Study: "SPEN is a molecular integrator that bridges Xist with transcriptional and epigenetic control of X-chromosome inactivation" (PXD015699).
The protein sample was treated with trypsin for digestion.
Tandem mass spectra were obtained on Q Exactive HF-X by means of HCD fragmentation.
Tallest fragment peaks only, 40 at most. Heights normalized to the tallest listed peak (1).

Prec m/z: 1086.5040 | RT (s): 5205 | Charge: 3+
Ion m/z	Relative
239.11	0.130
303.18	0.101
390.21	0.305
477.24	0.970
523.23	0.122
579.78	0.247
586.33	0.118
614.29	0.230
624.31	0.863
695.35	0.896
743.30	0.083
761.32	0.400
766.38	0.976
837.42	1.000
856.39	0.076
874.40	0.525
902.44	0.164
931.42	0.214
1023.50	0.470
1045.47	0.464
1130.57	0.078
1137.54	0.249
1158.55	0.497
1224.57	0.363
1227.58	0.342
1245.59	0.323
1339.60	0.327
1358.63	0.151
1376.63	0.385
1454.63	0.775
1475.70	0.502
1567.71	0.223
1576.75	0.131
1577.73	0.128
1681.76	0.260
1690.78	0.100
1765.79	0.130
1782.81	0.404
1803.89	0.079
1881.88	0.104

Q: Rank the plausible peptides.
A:
1) HTQSSGYLGNLSMVTNLDDSNWAAAFSSQR, probability 0.99

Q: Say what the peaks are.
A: 239.11 = b2, 303.18 = y2, 390.21 = y3, 477.24 = y4, 523.23 = b10^2, 579.78 = b11^2, 614.29 = b12-H2O^2, 624.31 = y5, 695.35 = y6, 761.32 = b7, 766.38 = y7, 837.42 = y8, 856.39 = b8-H2O, 874.40 = b8, 902.44 = b17^2, 931.42 = b9, 1023.50 = y9, 1045.47 = b10, 1137.54 = y10, 1158.55 = b11, 1224.57 = y11, 1227.58 = b12-H2O, 1245.59 = b12, 1339.60 = y12, 1358.63 = b13-H2O, 1376.63 = b13, 1454.63 = y13, 1475.70 = b14, 1567.71 = y14, 1576.75 = b15, 1681.76 = y15, 1690.78 = b16, 1765.79 = y16-NH3, 1782.81 = y16, 1881.88 = y17

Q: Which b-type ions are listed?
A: b2, b7, b8, b9, b10, b11, b12, b13, b14, b15, b16 and b17.

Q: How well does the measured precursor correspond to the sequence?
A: Error +1.8 ppm vs. calculated m/z 1086.5021.

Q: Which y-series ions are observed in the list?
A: y2, y3, y4, y5, y6, y7, y8, y9, y10, y11, y12, y13, y14, y15, y16 and y17.